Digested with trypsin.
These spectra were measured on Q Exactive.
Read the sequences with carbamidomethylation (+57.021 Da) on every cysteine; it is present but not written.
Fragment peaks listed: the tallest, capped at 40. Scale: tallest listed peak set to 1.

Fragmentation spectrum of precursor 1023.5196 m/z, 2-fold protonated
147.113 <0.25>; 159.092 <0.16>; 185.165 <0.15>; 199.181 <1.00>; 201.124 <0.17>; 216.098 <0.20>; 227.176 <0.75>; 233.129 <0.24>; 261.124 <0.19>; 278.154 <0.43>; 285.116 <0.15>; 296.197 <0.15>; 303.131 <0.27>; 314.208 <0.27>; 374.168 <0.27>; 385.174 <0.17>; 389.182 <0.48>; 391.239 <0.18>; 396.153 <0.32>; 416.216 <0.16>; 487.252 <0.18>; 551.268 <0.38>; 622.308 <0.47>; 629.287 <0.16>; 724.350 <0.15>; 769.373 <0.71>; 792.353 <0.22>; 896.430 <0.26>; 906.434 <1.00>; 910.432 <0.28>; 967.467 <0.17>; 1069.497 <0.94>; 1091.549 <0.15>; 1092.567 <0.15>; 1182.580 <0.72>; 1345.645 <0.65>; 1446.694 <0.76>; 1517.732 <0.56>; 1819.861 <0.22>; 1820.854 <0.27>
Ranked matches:
1. LLSSQATYLYHFACLMK, probability 0.99
Calculated monoisotopic mass: 2045.0114 Da; Precursor mass error: +6.5 ppm; Bonds covered: 14 of 16; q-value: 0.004; Order taken from the database: S4-Q5
Peaks accounted for:
y1+	147.113
a2+	199.181
int LS	201.124
int SQ	216.098
b2+	227.176
y2-NH3+	261.124
y2+	278.154
b3-H2O+	296.197
int SSQ	303.131
b3+	314.208
int SSQA	374.168
y3+	391.239
int LSSQ	416.216
y4+	551.268
y5+	622.308
y6+	769.373
y7+	906.434
y15++	910.432
y8+	1069.497
y9+	1182.580
y10+	1345.645
y11+	1446.694
y12+	1517.732
y15+	1819.861
y15+ iso1	1820.854